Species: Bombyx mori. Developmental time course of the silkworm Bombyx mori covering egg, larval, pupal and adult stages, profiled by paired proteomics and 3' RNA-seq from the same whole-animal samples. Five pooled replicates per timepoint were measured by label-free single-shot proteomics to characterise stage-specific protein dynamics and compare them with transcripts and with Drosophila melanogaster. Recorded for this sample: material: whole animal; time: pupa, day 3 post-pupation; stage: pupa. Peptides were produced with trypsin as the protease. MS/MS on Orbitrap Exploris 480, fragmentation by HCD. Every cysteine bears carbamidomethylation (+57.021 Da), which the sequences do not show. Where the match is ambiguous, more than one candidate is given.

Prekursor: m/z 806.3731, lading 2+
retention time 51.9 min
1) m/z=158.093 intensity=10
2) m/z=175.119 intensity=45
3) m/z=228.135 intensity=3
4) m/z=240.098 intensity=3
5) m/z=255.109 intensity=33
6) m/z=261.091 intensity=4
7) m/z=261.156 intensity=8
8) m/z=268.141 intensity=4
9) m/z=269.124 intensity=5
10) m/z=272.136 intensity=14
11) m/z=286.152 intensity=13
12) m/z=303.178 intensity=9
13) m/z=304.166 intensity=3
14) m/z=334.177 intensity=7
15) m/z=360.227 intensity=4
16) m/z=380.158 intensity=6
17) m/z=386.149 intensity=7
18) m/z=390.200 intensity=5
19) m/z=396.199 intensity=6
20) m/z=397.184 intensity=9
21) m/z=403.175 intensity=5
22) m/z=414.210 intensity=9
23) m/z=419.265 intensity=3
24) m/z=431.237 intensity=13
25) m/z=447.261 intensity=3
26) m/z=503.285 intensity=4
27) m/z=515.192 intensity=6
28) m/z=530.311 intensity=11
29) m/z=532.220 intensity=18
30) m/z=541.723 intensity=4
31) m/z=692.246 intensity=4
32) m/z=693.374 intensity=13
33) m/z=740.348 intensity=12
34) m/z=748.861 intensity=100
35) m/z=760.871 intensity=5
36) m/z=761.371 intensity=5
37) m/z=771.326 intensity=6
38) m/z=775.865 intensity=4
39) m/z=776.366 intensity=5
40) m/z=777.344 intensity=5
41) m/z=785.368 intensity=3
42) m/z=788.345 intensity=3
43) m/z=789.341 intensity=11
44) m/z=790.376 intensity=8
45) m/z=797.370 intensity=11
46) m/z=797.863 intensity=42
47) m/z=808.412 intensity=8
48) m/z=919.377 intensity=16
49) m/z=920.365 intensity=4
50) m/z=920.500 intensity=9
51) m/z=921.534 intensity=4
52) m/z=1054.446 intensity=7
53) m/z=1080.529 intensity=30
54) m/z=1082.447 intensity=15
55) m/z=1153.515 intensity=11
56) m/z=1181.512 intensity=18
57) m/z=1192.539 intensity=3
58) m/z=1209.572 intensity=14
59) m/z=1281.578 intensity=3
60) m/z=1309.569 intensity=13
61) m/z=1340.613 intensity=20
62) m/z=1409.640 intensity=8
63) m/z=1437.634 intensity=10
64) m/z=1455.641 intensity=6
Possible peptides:
* DRMECLNYVQQR, probability 0.99
PTMs: only the fixed ones
Formula: C65H106N22O22S2
Precursor error: +1.4 ppm
Matched intensity: 79%
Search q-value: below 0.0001
Protein: Transferrin (692564, O97158)
Residues: 56-67
Precursor neutral mass: 1610.732 Da
Fragment assignments:
m/z 158.093: y1-NH3
m/z 175.119: y1
m/z 228.135: internal-LN
m/z 255.109: b2-NH3
m/z 261.091: internal-ME
m/z 272.136: b2
m/z 286.152: y2-NH3
m/z 303.178: y2
m/z 386.149: b3-NH3
m/z 403.175: b3
m/z 414.210: y3-NH3
m/z 431.237: y3
m/z 515.192: b4-NH3
m/z 530.311: y4
m/z 532.220: b4
m/z 541.723: b8^2
m/z 692.246: b5
m/z 693.374: y5
m/z 740.348: y11-NH3^2
m/z 748.861: y11^2
m/z 797.370: parent-H2O^2
m/z 797.863: parent-NH3^2
m/z 919.377: b7
m/z 920.500: y7
m/z 1054.446: a8
m/z 1080.529: y8
m/z 1082.447: b8
m/z 1153.515: a9
m/z 1181.512: b9
m/z 1192.539: y9-NH3
m/z 1209.572: y9
m/z 1281.578: a10
m/z 1309.569: b10
m/z 1340.613: y10
m/z 1409.640: a11
m/z 1437.634: b11